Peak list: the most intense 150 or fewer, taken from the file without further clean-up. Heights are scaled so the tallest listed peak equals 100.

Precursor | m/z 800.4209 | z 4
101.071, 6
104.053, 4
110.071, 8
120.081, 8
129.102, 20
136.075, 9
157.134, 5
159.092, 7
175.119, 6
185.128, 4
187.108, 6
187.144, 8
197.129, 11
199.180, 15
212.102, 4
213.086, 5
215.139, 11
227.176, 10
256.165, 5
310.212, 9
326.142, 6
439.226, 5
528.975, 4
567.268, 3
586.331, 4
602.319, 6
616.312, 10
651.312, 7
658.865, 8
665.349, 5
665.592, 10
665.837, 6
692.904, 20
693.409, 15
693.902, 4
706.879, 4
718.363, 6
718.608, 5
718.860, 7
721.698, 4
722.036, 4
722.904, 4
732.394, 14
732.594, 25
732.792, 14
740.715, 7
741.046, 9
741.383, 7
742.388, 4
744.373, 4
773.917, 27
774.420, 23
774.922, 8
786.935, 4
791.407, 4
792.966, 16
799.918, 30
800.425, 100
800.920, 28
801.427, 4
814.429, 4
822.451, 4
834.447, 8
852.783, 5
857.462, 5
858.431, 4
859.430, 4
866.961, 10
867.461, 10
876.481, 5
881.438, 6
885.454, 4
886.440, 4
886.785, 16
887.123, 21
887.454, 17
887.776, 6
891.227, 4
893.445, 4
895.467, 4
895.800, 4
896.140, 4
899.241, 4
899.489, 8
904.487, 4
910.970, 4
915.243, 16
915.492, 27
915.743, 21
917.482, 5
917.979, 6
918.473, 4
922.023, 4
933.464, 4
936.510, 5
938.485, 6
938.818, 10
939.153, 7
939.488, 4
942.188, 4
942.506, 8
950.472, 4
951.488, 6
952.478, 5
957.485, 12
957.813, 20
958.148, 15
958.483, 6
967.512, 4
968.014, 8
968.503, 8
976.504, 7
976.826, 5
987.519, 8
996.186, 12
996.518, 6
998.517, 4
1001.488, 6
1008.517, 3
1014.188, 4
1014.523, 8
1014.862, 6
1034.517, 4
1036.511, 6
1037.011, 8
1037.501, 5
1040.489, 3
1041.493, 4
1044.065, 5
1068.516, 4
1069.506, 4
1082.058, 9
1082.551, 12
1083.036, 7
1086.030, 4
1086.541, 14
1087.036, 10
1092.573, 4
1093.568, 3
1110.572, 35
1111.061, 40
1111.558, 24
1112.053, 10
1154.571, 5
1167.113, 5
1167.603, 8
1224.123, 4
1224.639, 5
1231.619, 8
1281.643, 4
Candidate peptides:
  ITIPDPNNIGPMTTWPPRKPGAIYMGGFR via the M+1 peak (90%)
Modifications: none
Chemical formula: C146H225N39O38S2
Calculated mass: 3196.6314 Da
Intensity explained: 31%
Bonds covered: 14 of 28
Fragment assignments: [(1110.572, "y20 2+"), (773.917, "y14 2+"), (774.420, "y14 2+ iso1"), (887.123, "y24 3+ iso1"), (957.813, "y26 3+ iso1"), (887.454, "y24 3+ iso2"), (886.785, "y24 3+"), (958.148, "y26 3+ iso2"), (957.485, "y26 3+"), (1082.551, "y19 2+ iso1"), (215.139, "b2"), (197.129, "b2-H2O"), (867.461, "y15 2+ iso1"), (866.961, "y15 2+"), (136.075, "imm(Y)"), (310.212, "b3-H2O"), (1082.058, "y19 2+"), (741.046, "y20 3+ iso1"), (187.144, "a2"), (774.922, "y14 2+ iso2"), (120.081, "imm(F)"), (968.014, "y17 2+"), (159.092, "imm(W)"), (651.312, "int(PDPNNI)"), (740.715, "y20 3+"), (718.860, "y26 4+ iso2"), (741.383, "y20 3+ iso2"), (958.483, "y26 3+ iso3"), (175.119, "y1"), (718.363, "y26 4+"), (917.979, "y16 2+ iso1"), (1167.113, "y21 2+"), (917.482, "y16 2+"), (718.608, "y26 4+ iso1"), (858.431, "y15-NH3 2+"), (1068.516, "y10"), (1224.123, "y22 2+"), (722.036, "y19 3+ iso1"), (721.698, "y19 3+"), (104.053, "imm(M)"), (918.473, "y16 2+ iso2"), (1008.517, "b28 3+"), (567.268, "y5")]

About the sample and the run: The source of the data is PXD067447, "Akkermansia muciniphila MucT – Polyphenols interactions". The sample was taken from Akkermansia muciniphila ATCC BAA-835. Conditions of this sample: strain: MucT (ATCC BAA-835); material: cells; medium: basal medium; treatment: vehicle control; time: 12 h. Enzymatic digestion was performed using trypsin. Acquired on Orbitrap Exploris 480 with HCD.